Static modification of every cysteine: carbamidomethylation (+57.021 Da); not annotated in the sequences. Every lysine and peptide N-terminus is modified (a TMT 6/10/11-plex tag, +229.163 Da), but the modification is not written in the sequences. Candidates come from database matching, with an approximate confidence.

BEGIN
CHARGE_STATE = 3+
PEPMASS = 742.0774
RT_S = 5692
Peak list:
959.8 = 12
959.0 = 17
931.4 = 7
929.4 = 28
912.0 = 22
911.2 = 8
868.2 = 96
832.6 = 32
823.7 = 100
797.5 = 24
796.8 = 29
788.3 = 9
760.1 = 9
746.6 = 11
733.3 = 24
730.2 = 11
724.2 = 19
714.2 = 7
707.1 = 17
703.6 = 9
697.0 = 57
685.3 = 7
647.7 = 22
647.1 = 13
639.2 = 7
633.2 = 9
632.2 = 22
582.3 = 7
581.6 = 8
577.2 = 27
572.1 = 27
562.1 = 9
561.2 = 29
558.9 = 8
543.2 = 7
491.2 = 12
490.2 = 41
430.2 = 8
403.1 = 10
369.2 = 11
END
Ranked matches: {"LQPAYAGSYLVVTAASLDR": "almost certain"}
Molecular formula: C98[13C]4H163N24[15N]O30 | Matched intensity: 64% | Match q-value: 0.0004
Fragment annotation: 403.1 = y_3, 490.2 = y_4, 491.2 = y_4 isotope, 543.2 = y_5-18, 561.2 = y_5, 562.1 = y_5 isotope, 632.2 = y_6, 633.2 = y_6 isotope, 647.7 = y_12(2+) or b_10(2+), 697.0 = b_11(2+), 733.3 = y_7, 746.6 = b_12(2+), 796.8 = b_13(2+), 823.7 = b_14-18(2+), 832.6 = b_14(2+), 868.2 = b_15(2+), 931.4 = y_9, 959.0 = b_17-18(2+)

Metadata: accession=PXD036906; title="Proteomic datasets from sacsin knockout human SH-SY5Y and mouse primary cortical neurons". The sample was prepared from Mus musculus. The study asks how loss of sacsin, the protein mutated in the inherited cerebellar ataxia ARSACS, causes cellular deficits. Sacsin knockout and wild type human SH-SY5Y cells and mouse primary cortical neurons were profiled by proteome, phosphoproteome, kinome and surfaceome analyses. The single run here is a TMT-multiplexed primary neuron proteome search result that combines both genotypes. Proteins were subjected to digestion with trypsin. Fragmentation was done with CID. Fragment m/z values are accurate only to about 0.5.